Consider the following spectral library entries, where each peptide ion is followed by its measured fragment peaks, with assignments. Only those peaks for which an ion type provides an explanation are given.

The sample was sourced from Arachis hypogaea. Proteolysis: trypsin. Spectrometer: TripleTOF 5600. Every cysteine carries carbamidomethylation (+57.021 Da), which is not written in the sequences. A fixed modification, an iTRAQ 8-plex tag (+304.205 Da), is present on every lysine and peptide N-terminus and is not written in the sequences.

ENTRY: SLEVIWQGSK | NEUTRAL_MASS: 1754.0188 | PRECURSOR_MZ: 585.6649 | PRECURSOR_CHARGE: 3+
mz height Ion
159.093 100 imm W
305.213 22 intact tag
392.240 23 b1
451.318 27 y1
487.319 12 b2-H2O
505.326 16 b2
538.348 11 y2
595.365 50 y3
606.387 14 a3
616.358 11 b3-H2O
634.362 85 b3
705.427 18 y4-H2O
706.403 17 y4-NH3
723.416 14 y4
733.451 35 b4
846.521 21 b5
909.491 10 y5
Match probability: 99%